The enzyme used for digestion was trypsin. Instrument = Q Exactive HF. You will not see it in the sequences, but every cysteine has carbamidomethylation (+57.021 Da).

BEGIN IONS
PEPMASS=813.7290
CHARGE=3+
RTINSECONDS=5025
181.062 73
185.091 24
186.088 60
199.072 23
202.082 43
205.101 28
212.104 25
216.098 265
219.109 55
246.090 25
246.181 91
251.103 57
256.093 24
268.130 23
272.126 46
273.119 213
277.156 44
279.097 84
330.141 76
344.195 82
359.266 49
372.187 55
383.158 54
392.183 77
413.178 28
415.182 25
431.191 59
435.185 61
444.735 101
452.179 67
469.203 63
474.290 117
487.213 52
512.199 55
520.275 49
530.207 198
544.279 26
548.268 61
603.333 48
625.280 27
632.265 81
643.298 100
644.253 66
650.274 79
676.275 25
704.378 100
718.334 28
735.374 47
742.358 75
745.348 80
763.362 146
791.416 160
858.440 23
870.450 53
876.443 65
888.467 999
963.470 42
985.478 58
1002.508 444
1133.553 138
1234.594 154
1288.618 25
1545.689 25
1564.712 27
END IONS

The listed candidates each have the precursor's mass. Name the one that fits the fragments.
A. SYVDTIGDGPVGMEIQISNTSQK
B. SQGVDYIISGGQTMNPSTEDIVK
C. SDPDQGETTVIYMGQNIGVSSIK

Option B: SQGVDYIISGGQTMNPSTEDIVK. A count of matched b and y ions gives 1 for A, 19 for B and 0 for C.

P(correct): 99%
Interpreted peaks:
| m/z | ion |
|---|---|
| 185.091 | int PS |
| 186.088 | int QG |
| 199.072 | b2-NH3+ |
| 202.082 | int SGG |
| 212.104 | int NP |
| 216.098 | b2+ |
| 246.090 | int MN |
| 246.181 | y2+ |
| 251.103 | int DY-CO |
| 256.093 | b3-NH3+ |
| 272.126 | int GVD |
| 273.119 | b3+ |
| 277.156 | int YI |
| 279.097 | int DY |
| 330.141 | int SGGQ |
| 344.195 | a4+ |
| 359.266 | y3+ |
| 372.187 | b4+ |
| 392.183 | int DYI |
| 415.182 | int PSTE |
| 435.185 | int GVDY |
| 444.735 | y8++ |
| 469.203 | b5-H2O+ |
| 474.290 | y4+ |
| 487.213 | b5+ |
| 530.207 | int PSTED |
| 603.333 | y5+ |
| 632.265 | b6-H2O+ |
| 650.274 | b6+ |
| 704.378 | y6+ |
| 745.348 | b7-H2O+ |
| 763.362 | b7+ |
| 791.416 | y7+ |
| 858.440 | b8-H2O+ |
| 870.450 | y8-H2O+ |
| 876.443 | b8+ |
| 888.467 | y8+ |
| 963.470 | b9+ |
| 985.478 | y9-NH3+ |
| 1002.508 | y9+ |
| 1133.553 | y10+ |
| 1234.594 | y11+ |
| 1288.618 | b13-H2O+ |